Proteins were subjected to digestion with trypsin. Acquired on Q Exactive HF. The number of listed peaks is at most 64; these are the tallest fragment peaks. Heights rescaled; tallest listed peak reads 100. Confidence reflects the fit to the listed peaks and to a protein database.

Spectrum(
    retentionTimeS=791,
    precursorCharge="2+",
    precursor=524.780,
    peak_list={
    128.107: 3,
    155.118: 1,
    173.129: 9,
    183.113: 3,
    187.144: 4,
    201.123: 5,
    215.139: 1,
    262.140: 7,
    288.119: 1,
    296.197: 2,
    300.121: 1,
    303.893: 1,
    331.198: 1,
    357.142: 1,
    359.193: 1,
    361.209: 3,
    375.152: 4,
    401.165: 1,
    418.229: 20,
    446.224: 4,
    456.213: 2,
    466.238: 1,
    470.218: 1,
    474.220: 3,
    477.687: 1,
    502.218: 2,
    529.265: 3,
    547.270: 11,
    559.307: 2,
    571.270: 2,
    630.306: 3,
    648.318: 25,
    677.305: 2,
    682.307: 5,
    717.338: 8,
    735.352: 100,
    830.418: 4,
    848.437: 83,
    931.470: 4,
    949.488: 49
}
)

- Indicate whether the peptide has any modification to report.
  No, nothing to report.

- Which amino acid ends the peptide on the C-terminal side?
  Lysine (K)

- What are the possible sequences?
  {"VTLSTEGVDK": 0.99}

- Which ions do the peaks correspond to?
  735.352 y7, 848.437 y8, 949.488 y9, 648.318 y6, 418.229 y4, 547.270 y5, 173.129 a2, 717.338 y7-H2O, 262.140 y2, 201.123 b2, 830.418 y8-H2O, 187.144 int. TL-CO, 375.152 int. STEG, 931.470 y9-H2O, 529.265 y5-H2O, 361.209 y3, 183.113 b2-H2O, 630.306 y6-H2O, 296.197 b3-H2O, 288.119 int. TEG, 215.139 int. TL, 466.238 y9-H2O++, 401.165 int. EGVD

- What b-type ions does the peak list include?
  b2.